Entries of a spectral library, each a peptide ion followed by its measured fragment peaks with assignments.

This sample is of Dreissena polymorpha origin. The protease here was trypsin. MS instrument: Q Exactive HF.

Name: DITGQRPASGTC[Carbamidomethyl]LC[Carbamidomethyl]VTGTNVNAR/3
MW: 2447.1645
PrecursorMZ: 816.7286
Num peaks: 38
168.066 43
175.118 132 y(1)
201.124 468 a(2)
204.087 235
229.118 192 b(2)
232.111 67 C[Carbamidomethyl]V-CO internal
246.127 45 C[Carbamidomethyl]L-CO internal
260.107 46 C[Carbamidomethyl]V internal
274.122 42 C[Carbamidomethyl]L internal
330.167 47 b(3)
343.142 35
355.071 51
360.197 104 y(3)
459.267 52 y(4)
573.311 138 y(5)
622.786 44 b(12)++
671.345 181 b(6)
674.355 116 y(6)
714.344 40 y(7)-NH3
731.381 675 y(7)
807.378 51
814.421 63 y(8)-H2O
832.427 999 y(8)
839.429 68 b(8)
926.469 123 b(9)
931.494 381 y(9)
975.543 46
1073.512 49 y(10)-H2O
1084.539 138 b(11)
1091.528 412 y(10)
1110.546 50 y(21)++
1153.565 72
1204.595 114 y(11)
1244.560 123 b(12)
1329.650 155 a(13)
1357.650 175 b(13)
1358.676 57
1426.726 48
Match confidence: 99%